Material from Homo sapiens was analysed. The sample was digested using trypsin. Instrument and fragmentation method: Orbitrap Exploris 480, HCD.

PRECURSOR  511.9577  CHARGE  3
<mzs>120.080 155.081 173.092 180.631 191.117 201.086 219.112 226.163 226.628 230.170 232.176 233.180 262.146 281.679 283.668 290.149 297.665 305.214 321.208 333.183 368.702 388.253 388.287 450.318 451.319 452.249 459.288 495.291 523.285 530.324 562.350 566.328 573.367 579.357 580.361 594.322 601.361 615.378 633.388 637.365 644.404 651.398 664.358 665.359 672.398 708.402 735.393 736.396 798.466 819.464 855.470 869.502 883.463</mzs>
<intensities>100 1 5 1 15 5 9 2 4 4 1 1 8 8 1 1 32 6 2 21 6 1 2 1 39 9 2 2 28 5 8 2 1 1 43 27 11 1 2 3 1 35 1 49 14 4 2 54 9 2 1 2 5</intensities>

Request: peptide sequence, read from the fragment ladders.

With m/z 511.9577 and charge 3+, the precursor has a neutral mass of 1532.851 Da.

y fragments, read from the C-terminus, starting with one water and one proton (19.018):
y1 451.319: +432.301 = K(+304.21)
y2 580.361: +129.042 = E
y3 651.398: +71.037 = A
y4 798.466: +147.068 = F
y5 869.502: +71.036 = A
Difference between MH+ and the last y ion: 664.36 = a gap (residues unknown)

From the N-terminus, the b series, with one proton (1.007) as its origin:
b1 452.249: +451.242 = M(+15.99) with the terminal +304.21
b2 523.285: +71.036 = A
b3 594.322: +71.037 = A
b4 665.359: +71.037 = A
b5 736.396: +71.037 = A
b6 883.463: +147.067 = F
Gap from the last b ion to MH+ - H2O: 632.38 = a gap (residues unknown)

For the matched peptide, (tmtpro)-M(ox)AAAAFAEK(tmtpro), the calculated mass is 1532.852 Da.

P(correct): 99%
Peak identities: 120.080 imm. F, 173.092 int(AE-CO), 191.117 int(AF-CO), 201.086 int(AE), 219.112 int(AF), 226.163 y1++, 281.679 y2-H2O++, 290.149 int(AAF), 305.214 cleaved tag, 451.319 y1, 452.249 b1, 459.288 b2-CH4SO, 495.291 a2, 523.285 b2, 530.324 b3-CH4SO, 562.350 y2-H2O, 566.328 a3, 580.361 y2, 594.322 b3, 601.361 b4-CH4SO, 633.388 y3-H2O, 637.365 a4, 651.398 y3, 665.359 b4, 672.398 b5-CH4SO, 708.402 a5, 736.396 b5, 798.466 y4, 819.464 b6-CH4SO, 855.470 a6, 869.502 y5, 883.463 b6